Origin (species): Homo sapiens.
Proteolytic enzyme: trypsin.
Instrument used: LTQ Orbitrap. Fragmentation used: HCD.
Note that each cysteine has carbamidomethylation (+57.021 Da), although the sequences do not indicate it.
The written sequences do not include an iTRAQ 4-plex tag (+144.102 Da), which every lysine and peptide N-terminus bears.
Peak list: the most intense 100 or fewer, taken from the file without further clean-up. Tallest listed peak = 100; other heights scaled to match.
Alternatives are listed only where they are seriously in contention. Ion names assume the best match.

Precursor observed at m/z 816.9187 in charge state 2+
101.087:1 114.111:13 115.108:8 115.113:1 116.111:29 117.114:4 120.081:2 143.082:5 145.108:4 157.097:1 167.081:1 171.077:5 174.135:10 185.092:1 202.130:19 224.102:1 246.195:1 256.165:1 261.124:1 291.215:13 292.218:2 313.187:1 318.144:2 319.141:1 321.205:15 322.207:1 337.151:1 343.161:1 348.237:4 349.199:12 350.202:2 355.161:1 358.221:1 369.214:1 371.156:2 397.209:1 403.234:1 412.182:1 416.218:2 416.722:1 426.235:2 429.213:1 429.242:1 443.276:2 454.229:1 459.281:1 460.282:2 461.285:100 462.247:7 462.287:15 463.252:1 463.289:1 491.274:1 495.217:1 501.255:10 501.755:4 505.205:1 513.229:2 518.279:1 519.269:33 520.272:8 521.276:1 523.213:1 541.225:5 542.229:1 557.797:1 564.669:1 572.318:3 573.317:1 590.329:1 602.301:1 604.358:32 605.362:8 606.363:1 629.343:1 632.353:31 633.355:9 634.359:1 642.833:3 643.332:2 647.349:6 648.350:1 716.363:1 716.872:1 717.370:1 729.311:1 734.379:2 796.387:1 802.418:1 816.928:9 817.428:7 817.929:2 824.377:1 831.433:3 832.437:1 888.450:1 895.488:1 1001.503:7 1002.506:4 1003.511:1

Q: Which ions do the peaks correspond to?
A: 114.11: reporter | 115.11: reporter | 115.11: reporter | 116.11: reporter | 117.11: reporter | 120.08: Imm-F | 143.08: internal-P[+15.9949]G-CO | 145.11: intact tag | 157.10: internal-PS-CO | 167.08: internal-PS-H2O | 171.08: internal-P[+15.9949]G | 174.14: a1 | 185.09: internal-PS | 202.13: b1 | 261.12: internal-FP[+15.9949] | 291.22: y1 | 292.22: y1 isotope | 318.14: internal-FP[+15.9949]G | 321.21: a2 | 322.21: a2 isotope | 348.24: y2 | 349.20: b2 | 350.20: b2 isotope | 355.16: internal-P[+15.9949]GPS | 371.16: internal-PSGE | 397.21: internal-P[+15.9949]GLP[+15.9949] | 412.18: internal-P[+15.9949]GPSG | 416.22: y7^2 | 416.72: y7^2 isotope | 443.28: y3-H2O | 454.23: internal-P[+15.9949]GLP[+15.9949]G | 461.29: y3 | 462.25: b3 | 462.29: y3 isotope | 463.25: b3 isotope | 463.29: y3 2nd isotope | 491.27: a4 | 501.26: y9^2 | 501.76: y9^2 isotope | 519.27: b4 | 520.27: b4 isotope | 521.28: b4 2nd isotope | 541.23: internal-P[+15.9949]GPSGE | 542.23: internal-P[+15.9949]GPSGE isotope | 557.80: y10^2 | 572.32: y4-H2O | 573.32: y4-H2O isotope | 590.33: y4 | 604.36: a5 | 605.36: a5 isotope | 606.36: a5 2nd isotope | 629.34: y5-H2O | 632.35: b5 | 633.36: b5 isotope | 634.36: b5 2nd isotope | 642.83: y12^2 | 643.33: y12^2 isotope | 647.35: y5 | 648.35: y5 isotope | 716.36: y13^2 | 716.87: y13^2 isotope | 717.37: y13^2 2nd isotope | 734.38: y6 | 802.42: b7 | 816.93: p^2 | 817.43: p^2 isotope | 817.93: p^2 2nd isotope | 831.43: y7 | 832.44: y7 isotope | 888.45: y8 | 1001.50: y9 | 1002.51: y9 isotope | 1003.51: y9 2nd isotope

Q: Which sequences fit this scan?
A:
* GFP[+15.9949]GLP[+15.9949]GPSGEP[+15.9949]GK: 90%

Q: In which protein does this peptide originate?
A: Collagen alpha-1(II) chain (COL2A1, P02458), residues 993 to 1006 (not unique: other genes encoding it, 1).

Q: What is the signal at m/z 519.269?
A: The peak at m/z 519.269 comes from b4, that is, the first 4 residues (GFPG), charge 1+.

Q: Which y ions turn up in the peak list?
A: y1, y2, y3, y4, y5, y6, y7, y8, y9, y10, y12 and y13.